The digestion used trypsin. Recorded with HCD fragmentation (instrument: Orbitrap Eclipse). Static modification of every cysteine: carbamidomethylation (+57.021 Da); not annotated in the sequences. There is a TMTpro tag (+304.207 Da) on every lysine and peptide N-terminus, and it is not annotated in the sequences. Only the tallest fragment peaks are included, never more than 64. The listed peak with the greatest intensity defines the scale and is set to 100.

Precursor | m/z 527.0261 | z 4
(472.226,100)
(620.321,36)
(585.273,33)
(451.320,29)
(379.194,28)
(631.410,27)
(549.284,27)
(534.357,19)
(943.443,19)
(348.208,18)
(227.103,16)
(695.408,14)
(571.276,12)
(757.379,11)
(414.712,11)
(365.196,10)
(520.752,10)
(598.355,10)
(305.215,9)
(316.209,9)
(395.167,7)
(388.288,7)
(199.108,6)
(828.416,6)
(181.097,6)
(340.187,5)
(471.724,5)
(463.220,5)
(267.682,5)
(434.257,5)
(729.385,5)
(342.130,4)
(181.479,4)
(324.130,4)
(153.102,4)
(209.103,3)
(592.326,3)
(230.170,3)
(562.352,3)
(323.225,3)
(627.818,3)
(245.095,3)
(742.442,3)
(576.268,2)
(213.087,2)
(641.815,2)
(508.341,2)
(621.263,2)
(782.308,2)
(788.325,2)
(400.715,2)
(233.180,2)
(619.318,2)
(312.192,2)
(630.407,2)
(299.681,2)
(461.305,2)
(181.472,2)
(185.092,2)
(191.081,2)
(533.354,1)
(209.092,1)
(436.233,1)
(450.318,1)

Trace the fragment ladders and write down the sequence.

From precursor m/z 527.0261 and charge 4+, the neutral mass comes to 2104.075 Da.

Start at 19.018 (water plus a proton) and follow the y series from the C-terminus:
y1 451.320: +432.302 = K(+304.21)
y2 598.355: +147.035 = M(+15.99)
y3 695.408: +97.053 = P
MH+ minus the last y ion: 1409.67 = a gap of unknown composition

From the N-terminus, the b series, with one proton (1.007) as its origin:
b1 434.257: +433.250 = E with the terminal +304.21
b2 549.284: +115.027 = D
b3 620.321: +71.037 = A
b4 757.379: +137.058 = H
b5 828.416: +71.037 = A
b6 943.443: +115.027 = D

The complement of y 695.408 lies 467.24 from b 943.443: a gap of unknown composition

Together the steps give EDAHAD[gap 467.24]PM[Oxidation]K, with each open stretch written as its mass.

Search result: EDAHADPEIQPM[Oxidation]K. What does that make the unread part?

Gap 467.24 -> PEIQ (467.238)
Calculated mass 2104.076 Da; observed 2104.075 Da.

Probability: 0.99
What each peak is: 451.32 = y1, 598.36 = y2, 299.68 = y2^2, 695.41 = y3, 348.21 = y3^2, 434.26 = b1, 549.28 = b2, 620.32 = b3, 757.38 = b4, 379.19 = b4^2, 828.42 = b5, 414.71 = b5^2, 943.44 = b6, 472.23 = b6^2, 520.75 = b7^2, 585.27 = b8^2, 641.82 = b9^2, 534.36 = y2-64, 267.68 = y2-64^2, 631.41 = y3-64, 316.21 = y3-64^2, 463.22 = b6-18^2, 576.27 = b8-18^2, 592.33 = a3, 729.39 = a4, 185.09 = int(DP-28), 199.11 = int(PE-28), 209.09 = int(PE-18), 209.10 = int(AH), 213.09 = int(DP), 227.10 = int(PE), 245.10 = int(PM[Oxidation]), 324.13 = int(DAH), 340.19 = int(PEI), 342.13 = int(DPE), 395.17 = int(DAHA), 305.22 = whole tag